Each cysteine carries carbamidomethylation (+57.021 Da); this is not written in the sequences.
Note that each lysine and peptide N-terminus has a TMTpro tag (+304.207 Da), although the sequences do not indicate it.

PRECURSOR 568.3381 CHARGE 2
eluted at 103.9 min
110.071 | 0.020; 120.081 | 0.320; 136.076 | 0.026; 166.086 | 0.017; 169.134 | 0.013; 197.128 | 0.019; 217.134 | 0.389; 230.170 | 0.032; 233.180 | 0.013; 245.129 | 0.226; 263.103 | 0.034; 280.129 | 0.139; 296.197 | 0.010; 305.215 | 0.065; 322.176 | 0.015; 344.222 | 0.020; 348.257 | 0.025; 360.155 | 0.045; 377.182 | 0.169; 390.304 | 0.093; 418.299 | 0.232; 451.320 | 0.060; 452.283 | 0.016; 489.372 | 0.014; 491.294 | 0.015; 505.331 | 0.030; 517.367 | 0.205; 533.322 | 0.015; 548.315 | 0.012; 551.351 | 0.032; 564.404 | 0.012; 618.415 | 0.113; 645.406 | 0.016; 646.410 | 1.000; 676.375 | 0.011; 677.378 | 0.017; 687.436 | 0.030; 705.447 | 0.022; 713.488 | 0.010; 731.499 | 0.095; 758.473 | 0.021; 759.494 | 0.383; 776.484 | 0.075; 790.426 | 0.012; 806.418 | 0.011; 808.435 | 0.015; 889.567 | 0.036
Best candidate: IVEIPFN
Posterior probability: 0.95
Modified residues: only the fixed ones
Chemical formula: C48[13C]7H87N9[15N]2O14
Intensity explained: 84%
Bonds covered: 5 of 6
Peptide ends: one end was not made by the enzyme
Order taken from the database: F6-N7
What each peak is: y2 = 280.129 | y3 = 377.182 | b1 = 418.299 | b2 = 517.367 | b3 = 646.410 | b4 = 759.494 | y2-NH3 = 263.103 | y3-NH3 = 360.155 | a1 = 390.304 | a2 = 489.372 | a3 = 618.415 | a4 = 731.499 | int PF-CO = 217.134 | int PF = 245.129 | immonium F = 120.081 | intact tag = 305.215

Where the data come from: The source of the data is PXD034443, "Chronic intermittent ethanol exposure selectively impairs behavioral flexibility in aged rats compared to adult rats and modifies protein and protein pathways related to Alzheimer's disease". In terms of species, the sample is from Rattus norvegicus. Sample details: material: hippocampus; time: young adult (8 weeks old at start); tmt mix: ethanol gavage and water gavage rats; fraction: 6. The proteins underwent trypsin digestion. Spectra were acquired on Q Exactive HF.